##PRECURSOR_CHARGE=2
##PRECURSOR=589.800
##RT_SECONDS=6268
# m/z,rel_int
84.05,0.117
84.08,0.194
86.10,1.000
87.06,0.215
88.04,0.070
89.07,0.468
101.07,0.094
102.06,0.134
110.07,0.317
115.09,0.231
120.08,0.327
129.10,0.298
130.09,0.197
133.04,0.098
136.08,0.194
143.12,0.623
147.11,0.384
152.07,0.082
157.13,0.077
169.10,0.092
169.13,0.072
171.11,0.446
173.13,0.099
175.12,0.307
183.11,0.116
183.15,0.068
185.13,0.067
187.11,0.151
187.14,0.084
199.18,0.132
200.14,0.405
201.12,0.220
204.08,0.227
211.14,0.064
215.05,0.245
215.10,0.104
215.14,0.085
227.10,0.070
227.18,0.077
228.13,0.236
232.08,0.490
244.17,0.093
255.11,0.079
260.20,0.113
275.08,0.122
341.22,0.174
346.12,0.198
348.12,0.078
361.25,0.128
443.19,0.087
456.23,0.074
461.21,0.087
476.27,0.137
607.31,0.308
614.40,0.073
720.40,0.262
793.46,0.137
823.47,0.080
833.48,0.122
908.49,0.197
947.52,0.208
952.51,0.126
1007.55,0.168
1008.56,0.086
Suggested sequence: AC(cam)NLLMDTIK
Est. probability: 0.99
Mods: carbamidomethylation on C2
Chemical formula: C49H87N13O16S2
Intensity explained: 41%
Bonds covered: 8 of 9
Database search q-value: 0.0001
Protein: Large ribosomal subunit protein uL22m (mrpl-22, Q9XX18)
Precursor neutral mass: 1177.585 Da
Residues whose order the peaks leave open: A1-C2
Marked peaks: y1 +K (147.11), y2 +I (260.20), y3 +T (361.25), y4 +D (476.27), y5 +M (607.31), y6 +L (720.40), y7 +L (833.48), y8 +N (947.52), b2 +AC(cam) (232.08), b3 +N (346.12), y1-H2O (129.10), y1-NH3 (130.09), a2 (204.08), internal-NLL (341.22), internal-MDT (348.12), internal-LMDT (461.21), imm(K-NH3) (84.08), imm(L/I) (86.10), imm(N) (87.06), imm(D) (88.04), imm(C(cam)) (133.04)

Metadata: The study covers Caenorhabditis elegans and Homo sapiens. enzyme=trypsin. These are HCD spectra acquired on Q Exactive HF.